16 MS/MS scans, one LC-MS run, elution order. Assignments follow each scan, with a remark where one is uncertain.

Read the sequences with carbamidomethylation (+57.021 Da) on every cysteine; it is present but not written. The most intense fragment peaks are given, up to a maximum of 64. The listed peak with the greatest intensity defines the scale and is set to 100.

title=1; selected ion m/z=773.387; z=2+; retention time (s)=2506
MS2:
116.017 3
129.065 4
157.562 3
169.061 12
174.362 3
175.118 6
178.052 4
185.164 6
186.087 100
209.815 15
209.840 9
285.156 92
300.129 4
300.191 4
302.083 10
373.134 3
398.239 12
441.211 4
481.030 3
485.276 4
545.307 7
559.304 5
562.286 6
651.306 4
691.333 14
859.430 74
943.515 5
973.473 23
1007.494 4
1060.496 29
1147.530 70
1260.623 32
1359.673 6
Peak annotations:
175.118: y1+ +R
562.286: y5+
691.333: y6+ +E
859.430: y8+ +PA
973.473: y9+ +N
1060.496: y10+ +S
1147.530: y11+ +S
1260.623: y12+ +I
1359.673: y13+ +V
186.087: b2+ +GQ
285.156: b3+ +V
398.239: b4+ +I
485.276: b5+ +S
169.061: b2-NH3+
300.191: int. VIS
Leading candidate: GQVISSNPAENSSVR at M+1 0.99
Mods: none
Molecular formula: C62H105N21O25
Backbone bonds with an ion: 9 of 14
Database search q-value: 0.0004

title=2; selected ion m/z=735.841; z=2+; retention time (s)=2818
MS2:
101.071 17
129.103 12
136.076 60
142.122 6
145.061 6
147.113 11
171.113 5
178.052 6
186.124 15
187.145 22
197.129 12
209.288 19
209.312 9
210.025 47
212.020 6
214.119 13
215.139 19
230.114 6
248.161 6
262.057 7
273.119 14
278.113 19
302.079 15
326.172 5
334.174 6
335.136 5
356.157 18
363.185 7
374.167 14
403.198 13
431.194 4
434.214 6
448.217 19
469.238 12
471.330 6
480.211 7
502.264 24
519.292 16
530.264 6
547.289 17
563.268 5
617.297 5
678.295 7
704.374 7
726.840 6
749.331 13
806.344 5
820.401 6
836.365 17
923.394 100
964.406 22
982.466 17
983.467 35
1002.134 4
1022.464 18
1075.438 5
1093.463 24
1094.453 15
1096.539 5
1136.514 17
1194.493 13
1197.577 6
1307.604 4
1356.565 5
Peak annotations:
147.113: y1+ +K
363.185: y3+ +SE
563.268: y5+ +EA
678.295: y6+ +D
749.331: y7+ +A
836.365: y8+ +S
923.394: y9+ +S
1022.464: y10+ +V
1136.514: y11+ +N
171.113: b2+ +LG
334.174: b3+ +Y
448.217: b4+ +N
547.289: b5+ +V
129.103: y1-H2O+
431.194: b4-NH3+
530.264: b5-NH3+
617.297: b6-NH3+
519.292: a5+
335.136: int. GYN
136.076: Imm-Y
Leading candidate: LGYNVSSADEASEK at M+1 0.99
Mods: none
Molecular formula: C61H96N16O26
Backbone bonds with an ion: 10 of 13
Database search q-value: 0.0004

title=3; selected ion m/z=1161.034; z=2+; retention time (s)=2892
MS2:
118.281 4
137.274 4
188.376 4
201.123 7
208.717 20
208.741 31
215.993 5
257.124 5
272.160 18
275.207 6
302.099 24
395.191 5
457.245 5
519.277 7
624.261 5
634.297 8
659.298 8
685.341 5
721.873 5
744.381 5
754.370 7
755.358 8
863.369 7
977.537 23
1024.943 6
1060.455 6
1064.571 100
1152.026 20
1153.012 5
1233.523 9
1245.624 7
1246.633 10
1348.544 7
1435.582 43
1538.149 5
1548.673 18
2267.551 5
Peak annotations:
275.207: y2+ +KK
519.277: y4+ +DE
634.297: y5+ +D
863.369: y7+ +ND
1233.523: y10+ +NQQ
1348.544: y11+ +D
1435.582: y12+ +S
1548.673: y13+ +I
1024.943: y18++
1060.455: y19++ +A
201.123: b2+ +SL
272.160: b3+ +A
457.245: b5+ +AN
659.298: b7+ +SD
754.370: b8-H2O+
755.358: b8-NH3+
1152.026: parent-NH3++
257.124: int. QQ
Leading candidate: SLAANSDIISDNQQNDDDEKK at M+1 0.99
Mods: none
Molecular formula: C92H150N28O42
Backbone bonds with an ion: 12 of 20
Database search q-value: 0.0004

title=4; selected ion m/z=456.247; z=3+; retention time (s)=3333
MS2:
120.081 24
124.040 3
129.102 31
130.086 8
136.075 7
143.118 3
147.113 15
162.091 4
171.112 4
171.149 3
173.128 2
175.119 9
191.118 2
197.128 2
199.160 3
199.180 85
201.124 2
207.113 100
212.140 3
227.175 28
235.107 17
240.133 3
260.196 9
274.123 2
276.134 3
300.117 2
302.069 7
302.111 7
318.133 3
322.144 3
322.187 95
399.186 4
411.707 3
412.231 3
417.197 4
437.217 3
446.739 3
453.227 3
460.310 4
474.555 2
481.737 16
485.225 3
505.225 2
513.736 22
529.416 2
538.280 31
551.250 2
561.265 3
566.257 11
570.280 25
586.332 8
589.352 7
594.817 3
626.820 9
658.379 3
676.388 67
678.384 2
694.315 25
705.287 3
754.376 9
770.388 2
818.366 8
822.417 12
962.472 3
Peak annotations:
175.119: y1+ +R
322.187: y2+ +F
437.217: y3+ +D
566.257: y4+ +E
694.315: y5+ +Q
822.417: y6+ +K
411.707: y6++
485.225: y7++ +M[Oxidation]
513.736: y8++ +G
570.280: y9++ +I
626.820: y10++ +L
227.175: b2+ +LL
453.227: y7-CH4SO++
962.472: y8-CH4SO+
481.737: y8-CH4SO++
505.225: y8-NH3++
538.280: y9-CH4SO++
199.180: a2+
143.118: int. IG-CO
171.112: int. IG
120.081: Imm-F
Leading candidate: LLIGM[Oxidation]KQEDFR at M+1 0.99
Mods: oxidation on M5
Molecular formula: C60H100N16O18S
Backbone bonds with an ion: 10 of 10
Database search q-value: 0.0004

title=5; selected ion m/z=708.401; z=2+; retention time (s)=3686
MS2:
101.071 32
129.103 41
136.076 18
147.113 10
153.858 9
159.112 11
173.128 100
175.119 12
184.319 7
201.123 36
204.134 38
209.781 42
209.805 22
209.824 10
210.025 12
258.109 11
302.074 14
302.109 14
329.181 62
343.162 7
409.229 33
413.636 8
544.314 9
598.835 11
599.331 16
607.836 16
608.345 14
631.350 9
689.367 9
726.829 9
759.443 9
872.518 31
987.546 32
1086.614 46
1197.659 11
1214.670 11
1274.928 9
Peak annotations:
147.113: y1+ +K
204.134: y2+ +G
872.518: y8+
987.546: y9+ +D
1086.614: y10+ +V
1214.670: y11+ +Q
607.836: y11++
201.123: b2+ +SI
329.181: b3+ +Q
129.103: y1-H2O+
598.835: y11-H2O++
599.331: y11-NH3++
173.128: a2+
343.162: int. QVD
101.071: Imm-Q
Leading candidate: SIQVDLKAENLGK at M+1 0.99
Mods: none
Molecular formula: C61H107N17O21
Backbone bonds with an ion: 6 of 12
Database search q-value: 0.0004

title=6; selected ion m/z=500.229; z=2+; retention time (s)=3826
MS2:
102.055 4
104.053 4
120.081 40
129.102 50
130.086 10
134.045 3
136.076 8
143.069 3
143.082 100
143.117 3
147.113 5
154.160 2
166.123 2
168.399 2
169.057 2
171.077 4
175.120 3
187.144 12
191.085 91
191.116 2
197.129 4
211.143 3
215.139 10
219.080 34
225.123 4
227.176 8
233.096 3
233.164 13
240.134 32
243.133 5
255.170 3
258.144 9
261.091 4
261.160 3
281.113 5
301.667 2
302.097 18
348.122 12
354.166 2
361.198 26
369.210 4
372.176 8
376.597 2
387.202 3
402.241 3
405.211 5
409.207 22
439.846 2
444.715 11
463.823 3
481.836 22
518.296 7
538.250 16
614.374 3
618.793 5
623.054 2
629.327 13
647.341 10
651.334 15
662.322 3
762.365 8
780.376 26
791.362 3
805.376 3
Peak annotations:
134.045: y1+ +D
281.113: y2+ +F
409.207: y3+ +K
538.250: y4+ +E
651.334: y5+ +L
780.376: y6+ +E
219.080: b2+ +SM
348.122: b3+ +E
762.365: y6-H2O+
191.085: a2+
354.166: int. ELE-H2O
372.176: int. ELE
387.202: int. EKF-H2O
405.211: int. EKF
518.296: int. LEKF
102.055: Imm-E
104.053: Imm-M
120.081: Imm-F
Leading candidate: SMELEKFD at M+1 0.99
Mods: none
Molecular formula: C43H67N9O16S
Backbone bonds with an ion: 6 of 7
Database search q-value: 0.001

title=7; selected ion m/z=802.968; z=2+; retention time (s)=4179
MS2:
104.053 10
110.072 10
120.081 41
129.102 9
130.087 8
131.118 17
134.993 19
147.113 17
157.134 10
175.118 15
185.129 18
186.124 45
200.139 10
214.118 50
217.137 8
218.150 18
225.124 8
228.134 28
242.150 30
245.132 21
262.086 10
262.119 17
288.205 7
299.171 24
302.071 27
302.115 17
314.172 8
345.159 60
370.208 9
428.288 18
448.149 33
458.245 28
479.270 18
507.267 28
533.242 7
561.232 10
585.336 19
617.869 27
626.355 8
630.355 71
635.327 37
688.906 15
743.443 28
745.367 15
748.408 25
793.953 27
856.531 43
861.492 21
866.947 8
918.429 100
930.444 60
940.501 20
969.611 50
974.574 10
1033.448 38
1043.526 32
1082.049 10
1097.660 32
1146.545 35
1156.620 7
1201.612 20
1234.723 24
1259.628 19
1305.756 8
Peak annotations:
175.118: y1+ +R
630.355: y6+
743.443: y7+ +I
856.531: y8+ +I
969.611: y9+ +I
1097.660: y10+ +Q
1234.723: y11+ +H
617.869: y11++
1305.756: y12+ +A
688.906: y13++ +A
228.134: b2+ +NL
299.171: b3+ +A
370.208: b4+ +A
507.267: b5+ +H
635.327: b6+ +Q
748.408: b7+ +I
861.492: b8+ +I
974.574: b9+ +I
479.270: b9-NH3++
200.139: a2+
793.953: parent-NH3++
110.072: Imm-H
Leading candidate: NLAAHQIIIPTSAVR at M+1 0.99
Mods: none
Molecular formula: C71H122N22O20
Backbone bonds with an ion: 9 of 14
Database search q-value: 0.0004

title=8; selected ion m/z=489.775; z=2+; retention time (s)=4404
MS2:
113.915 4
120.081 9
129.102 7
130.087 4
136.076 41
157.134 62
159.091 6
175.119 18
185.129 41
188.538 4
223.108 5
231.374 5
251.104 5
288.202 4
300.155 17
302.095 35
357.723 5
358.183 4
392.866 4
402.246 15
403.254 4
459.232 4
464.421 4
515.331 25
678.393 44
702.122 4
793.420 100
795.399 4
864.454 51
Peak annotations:
175.119: y1+ +R
288.202: y2+ +I
402.246: y3+ +N
515.331: y4+ +L
678.393: y5+ +Y
793.420: y6+ +D
864.454: y7+ +A
185.129: b2+ +LA
300.155: b3+ +D
157.134: a2+
136.076: Imm-Y
Leading candidate: LADYLNIR at M+1 0.99
Mods: none
Molecular formula: C44H72N12O13
Backbone bonds with an ion: 7 of 7
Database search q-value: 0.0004

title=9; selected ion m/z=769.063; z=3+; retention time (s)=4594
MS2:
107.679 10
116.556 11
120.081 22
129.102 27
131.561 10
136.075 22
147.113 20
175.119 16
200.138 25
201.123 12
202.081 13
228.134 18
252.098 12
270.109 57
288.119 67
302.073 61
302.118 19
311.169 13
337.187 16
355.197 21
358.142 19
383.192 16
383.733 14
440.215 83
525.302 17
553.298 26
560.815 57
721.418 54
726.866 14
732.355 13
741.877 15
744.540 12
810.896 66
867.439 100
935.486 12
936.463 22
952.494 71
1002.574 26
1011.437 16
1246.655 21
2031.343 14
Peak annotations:
147.113: y1+ +K
1002.574: y9+
1246.655: y11+ +DE
810.896: y15++
867.439: y16++ +I
952.494: y18++ +GI
288.119: b3+ +EGT
129.102: y1-H2O+
201.123: y4-NH3++
270.109: b3-H2O+
383.192: b4-H2O+
440.215: b5-H2O+
553.298: b6-H2O+
136.075: Imm-Y
Leading candidate: EGTIGIISADTDEPYARPALSK at M+1 0.90
Mods: none
Molecular formula: C100H162N26O36
Backbone bonds with an ion: 7 of 21
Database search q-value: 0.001

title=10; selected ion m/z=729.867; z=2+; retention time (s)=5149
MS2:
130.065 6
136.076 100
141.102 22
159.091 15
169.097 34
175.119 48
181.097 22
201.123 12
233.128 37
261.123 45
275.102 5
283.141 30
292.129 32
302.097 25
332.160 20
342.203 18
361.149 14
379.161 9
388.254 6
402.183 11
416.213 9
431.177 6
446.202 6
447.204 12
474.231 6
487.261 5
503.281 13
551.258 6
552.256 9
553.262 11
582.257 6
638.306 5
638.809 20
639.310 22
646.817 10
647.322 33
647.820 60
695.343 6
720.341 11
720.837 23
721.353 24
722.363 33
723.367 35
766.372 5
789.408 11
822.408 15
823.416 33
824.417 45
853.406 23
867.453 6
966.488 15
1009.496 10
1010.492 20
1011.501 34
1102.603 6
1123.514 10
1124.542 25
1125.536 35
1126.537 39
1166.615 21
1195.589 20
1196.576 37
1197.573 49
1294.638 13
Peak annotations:
582.257: y5+
695.343: y6+ +L
766.372: y7+ +A
853.406: y8+ +S
966.488: y9+ +L
1166.615: y11+ +SI
292.129: b2+ +YQ
379.161: b3+ +S
789.408: y8-CH4SO+
1102.603: y11-CH4SO+
275.102: b2-NH3+
361.149: b3-H2O+
474.231: b4-H2O+
136.076: Imm-Y
Leading candidate: YQSILSALSSNM[Oxidation]K at M+1 0.90
Mods: oxidation on M12
Molecular formula: C62H104N16O22S
Backbone bonds with an ion: 7 of 12
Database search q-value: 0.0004

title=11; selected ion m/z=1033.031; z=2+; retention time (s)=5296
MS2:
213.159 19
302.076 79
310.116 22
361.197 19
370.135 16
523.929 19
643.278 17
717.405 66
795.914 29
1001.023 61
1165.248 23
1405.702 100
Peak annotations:
717.405: y6+
1405.702: y12+
795.914: y14++ +GK
213.159: b2+ +IV
Leading candidate: IVM[Oxidation]NGKPAEEYVPFANLR at M+1 0.35 or IVM[Oxidation]N[Deamidated]GKPAEEYVPFANLR 0.20 or anything else 0.45

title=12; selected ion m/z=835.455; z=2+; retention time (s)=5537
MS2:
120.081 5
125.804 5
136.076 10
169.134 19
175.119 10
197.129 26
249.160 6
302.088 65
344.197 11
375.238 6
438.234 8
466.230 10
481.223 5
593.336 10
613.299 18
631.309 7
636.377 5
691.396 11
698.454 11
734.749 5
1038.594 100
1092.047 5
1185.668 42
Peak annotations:
175.119: y1+ +R
375.238: y3+ +TV
698.454: y6+ +PLI
1038.594: y9+ +PNE
1185.668: y10+ +F
593.336: y10++
691.396: y12++ +PV
631.309: b6+
466.230: b5-H2O+
613.299: b6-H2O+
169.134: int. PV-CO
197.129: int. PV
344.197: int. PVF
120.081: Imm-F
Leading candidate: EGTPVFPNEPLITVR at M+1 0.90
Mods: none
Molecular formula: C76H121N19O23
Backbone bonds with an ion: 6 of 14
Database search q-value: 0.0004

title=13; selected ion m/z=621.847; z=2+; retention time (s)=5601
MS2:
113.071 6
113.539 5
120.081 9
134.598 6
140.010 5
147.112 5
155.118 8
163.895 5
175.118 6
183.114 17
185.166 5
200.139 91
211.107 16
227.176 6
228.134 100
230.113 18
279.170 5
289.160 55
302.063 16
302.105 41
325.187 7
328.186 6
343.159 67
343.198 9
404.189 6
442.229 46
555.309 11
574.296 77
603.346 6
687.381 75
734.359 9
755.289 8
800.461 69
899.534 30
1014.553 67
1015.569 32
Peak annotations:
175.118: y1+ +R
289.160: y2+ +N
404.189: y3+ +D
574.296: y5+ +GL
687.381: y6+ +L
800.461: y7+ +I
899.534: y8+ +V
1014.553: y9+ +D
228.134: b2+ +NL
343.159: b3+ +D
442.229: b4+ +V
555.309: b5+ +I
211.107: b2-NH3+
200.139: a2+
227.176: int. IL
328.186: int. LDV
Leading candidate: NLDVILGLDNR at M+1 0.99
Mods: none
Molecular formula: C53H92N16O18
Backbone bonds with an ion: 8 of 10
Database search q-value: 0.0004

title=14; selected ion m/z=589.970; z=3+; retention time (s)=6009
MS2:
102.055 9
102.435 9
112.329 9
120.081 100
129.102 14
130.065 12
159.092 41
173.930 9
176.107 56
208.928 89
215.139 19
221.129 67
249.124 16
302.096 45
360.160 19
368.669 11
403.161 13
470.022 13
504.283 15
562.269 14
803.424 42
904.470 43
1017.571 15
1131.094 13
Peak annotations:
504.283: y5+
803.424: y8+ +GIE
904.470: y9+ +T
1017.571: y10+ +L
249.124: b2+ +FT
129.102: y1-H2O+
221.129: a2+
215.139: int. LT
403.161: int. TWD
102.055: Imm-E
120.081: Imm-F
159.092: Imm-W
Leading candidate: FTWDTVLTGIEGDGKK at M+1 0.90
Mods: none
Molecular formula: C80H123N19O26
Backbone bonds with an ion: 5 of 15
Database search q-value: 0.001

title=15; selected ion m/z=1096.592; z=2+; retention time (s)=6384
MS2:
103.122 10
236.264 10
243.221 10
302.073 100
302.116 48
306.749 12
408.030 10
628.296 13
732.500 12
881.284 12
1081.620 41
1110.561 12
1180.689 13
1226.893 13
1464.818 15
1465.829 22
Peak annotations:
1081.620: y11+
1180.689: y12+ +V
1464.818: y14+ +HF
628.296: b7+
1110.561: b11+
1465.829: y14+ 13C
Leading candidate: DGDGIVAVHFVPEIVSVGVGPK at M+1 0.60 or anything else 0.40

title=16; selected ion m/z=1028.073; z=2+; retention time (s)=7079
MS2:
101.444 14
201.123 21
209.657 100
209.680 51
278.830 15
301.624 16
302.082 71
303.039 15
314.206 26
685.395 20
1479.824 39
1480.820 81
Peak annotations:
685.395: y7+
1479.824: y15+
201.123: b2+ +TV
314.206: b3+ +L
1480.820: y15+ 13C
Leading candidate: TVLLM[Oxidation]PLDELGGIGPGSLVR at M+2 0.60 or anything else 0.40

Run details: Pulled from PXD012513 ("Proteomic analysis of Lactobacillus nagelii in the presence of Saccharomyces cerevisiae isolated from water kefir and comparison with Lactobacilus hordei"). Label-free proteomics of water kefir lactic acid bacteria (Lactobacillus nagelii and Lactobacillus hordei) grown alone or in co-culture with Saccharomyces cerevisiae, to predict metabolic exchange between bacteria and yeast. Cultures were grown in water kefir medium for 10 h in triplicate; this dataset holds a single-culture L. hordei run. The digesting enzyme was trypsin. Note that the data were acquired on Q Exactive HF with HCD fragmentation.